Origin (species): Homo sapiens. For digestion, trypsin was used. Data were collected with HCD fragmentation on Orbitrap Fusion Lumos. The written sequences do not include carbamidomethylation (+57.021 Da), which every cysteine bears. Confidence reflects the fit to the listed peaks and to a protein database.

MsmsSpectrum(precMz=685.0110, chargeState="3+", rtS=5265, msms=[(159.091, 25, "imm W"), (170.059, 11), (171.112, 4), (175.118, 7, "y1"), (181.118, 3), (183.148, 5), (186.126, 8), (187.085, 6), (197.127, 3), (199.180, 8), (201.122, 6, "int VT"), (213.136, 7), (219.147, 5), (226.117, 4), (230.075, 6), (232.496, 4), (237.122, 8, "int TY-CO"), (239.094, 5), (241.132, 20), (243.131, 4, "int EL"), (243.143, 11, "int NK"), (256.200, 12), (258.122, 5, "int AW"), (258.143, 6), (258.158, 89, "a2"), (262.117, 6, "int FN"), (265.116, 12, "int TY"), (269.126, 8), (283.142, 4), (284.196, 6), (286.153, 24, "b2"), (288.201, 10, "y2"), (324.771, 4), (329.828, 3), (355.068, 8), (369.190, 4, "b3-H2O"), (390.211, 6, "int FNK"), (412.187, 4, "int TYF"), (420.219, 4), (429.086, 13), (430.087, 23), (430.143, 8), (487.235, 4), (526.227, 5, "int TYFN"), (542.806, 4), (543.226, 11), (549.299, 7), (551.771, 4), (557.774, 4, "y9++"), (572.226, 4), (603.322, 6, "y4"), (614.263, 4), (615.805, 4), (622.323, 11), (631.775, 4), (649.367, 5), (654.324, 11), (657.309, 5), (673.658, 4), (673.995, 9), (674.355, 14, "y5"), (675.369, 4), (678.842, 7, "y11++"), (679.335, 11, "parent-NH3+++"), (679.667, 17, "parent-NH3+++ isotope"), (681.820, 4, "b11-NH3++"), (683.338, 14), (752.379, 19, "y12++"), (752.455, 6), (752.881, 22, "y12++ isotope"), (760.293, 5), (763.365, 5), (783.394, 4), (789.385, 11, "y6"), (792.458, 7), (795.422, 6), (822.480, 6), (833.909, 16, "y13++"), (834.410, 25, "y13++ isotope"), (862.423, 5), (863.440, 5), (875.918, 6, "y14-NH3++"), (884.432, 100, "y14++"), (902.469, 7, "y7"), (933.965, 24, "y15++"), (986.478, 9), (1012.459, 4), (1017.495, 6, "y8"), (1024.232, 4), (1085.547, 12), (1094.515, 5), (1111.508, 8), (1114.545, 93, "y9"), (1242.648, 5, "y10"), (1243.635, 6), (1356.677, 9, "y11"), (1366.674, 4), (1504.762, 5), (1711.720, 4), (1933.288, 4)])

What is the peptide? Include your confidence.
#1 WVTYFNKPDIDAWELR - 99%